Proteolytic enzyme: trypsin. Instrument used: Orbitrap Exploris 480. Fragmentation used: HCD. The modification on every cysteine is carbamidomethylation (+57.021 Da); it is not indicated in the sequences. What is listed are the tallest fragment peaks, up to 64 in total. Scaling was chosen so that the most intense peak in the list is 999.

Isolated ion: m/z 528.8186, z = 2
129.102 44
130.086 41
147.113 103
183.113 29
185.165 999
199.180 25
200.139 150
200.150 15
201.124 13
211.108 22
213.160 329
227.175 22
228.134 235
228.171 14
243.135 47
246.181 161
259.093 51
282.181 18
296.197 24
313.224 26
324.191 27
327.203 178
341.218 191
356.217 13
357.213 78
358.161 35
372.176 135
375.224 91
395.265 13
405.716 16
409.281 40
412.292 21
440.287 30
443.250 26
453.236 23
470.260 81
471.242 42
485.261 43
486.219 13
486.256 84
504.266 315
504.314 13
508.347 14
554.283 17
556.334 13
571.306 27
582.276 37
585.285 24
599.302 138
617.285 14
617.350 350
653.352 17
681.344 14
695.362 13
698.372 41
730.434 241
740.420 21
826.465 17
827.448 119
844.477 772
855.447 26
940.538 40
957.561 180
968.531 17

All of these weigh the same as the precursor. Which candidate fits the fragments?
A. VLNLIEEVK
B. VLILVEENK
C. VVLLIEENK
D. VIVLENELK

A, i.e. VLNLIEEVK.

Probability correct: 0.99
Fragment annotation: 185.165 a2 | 844.477 y7 | 617.350 y5 | 213.160 b2 | 504.266 y4 | 730.434 y6 | 228.134 LN internal | 341.218 LNL internal | 957.561 y8 | 327.203 b3 | 246.181 y2 | 200.139 LN-CO internal | 372.176 IEE internal | 827.448 y7-NH3 | 147.113 y1 | 375.224 y3 | 486.256 y4-H2O | 470.260 NLIE internal | 357.213 y3-H2O | 259.093 EE internal | 243.135 IE internal | 129.102 y1-H2O | 485.261 LIEE internal | 471.242 IEEV internal | 130.086 y1-NH3 | 940.538 y8-NH3 | 358.161 EEV internal | 440.287 b4 | 199.180 LI-CO internal | 227.175 LI internal | 412.292 a4 | 826.465 y7-H2O | 228.171 y2-H2O | 356.217 LIE internal